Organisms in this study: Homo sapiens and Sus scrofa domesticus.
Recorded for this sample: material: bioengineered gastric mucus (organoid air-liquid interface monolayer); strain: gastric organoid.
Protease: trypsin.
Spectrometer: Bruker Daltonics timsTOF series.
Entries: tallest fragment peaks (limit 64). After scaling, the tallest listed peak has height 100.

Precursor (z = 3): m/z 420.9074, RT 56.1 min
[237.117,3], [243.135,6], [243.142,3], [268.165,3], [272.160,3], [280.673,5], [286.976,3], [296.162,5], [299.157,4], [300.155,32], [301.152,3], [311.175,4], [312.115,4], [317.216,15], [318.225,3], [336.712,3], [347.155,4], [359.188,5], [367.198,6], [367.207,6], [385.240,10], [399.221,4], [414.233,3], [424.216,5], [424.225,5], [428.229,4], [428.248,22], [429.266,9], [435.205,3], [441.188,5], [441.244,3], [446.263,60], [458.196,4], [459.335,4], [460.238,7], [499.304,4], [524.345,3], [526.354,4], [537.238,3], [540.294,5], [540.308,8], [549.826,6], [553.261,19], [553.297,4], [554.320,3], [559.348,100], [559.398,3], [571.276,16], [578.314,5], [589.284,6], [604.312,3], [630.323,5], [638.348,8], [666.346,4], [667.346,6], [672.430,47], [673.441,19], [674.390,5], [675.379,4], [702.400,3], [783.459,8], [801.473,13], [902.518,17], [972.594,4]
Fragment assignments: 559.348: y5; 446.263: y4; 672.430: y6; 300.155: LEG internal; 428.248: y4-H2O; 902.518: y8; 571.276: b6-H2O; 317.216: y3; 801.473: y7; 783.459: y7-H2O; 460.238: b5; 589.284: b6; 549.826: y10-H2O²⁺; 243.135: EL internal; 359.188: b4; 499.304: y9-H2O²⁺; 336.712: y6²⁺
Peptide: GSTLTELLEGLK
ID confidence: firm
Molecular formula: C55H97N13O20
Monoisotopic mass: 1259.6973 Da
Explained intensity: 61%
Bonds covered: 6 of 11
Order taken from the database: G1-L4, G10-K12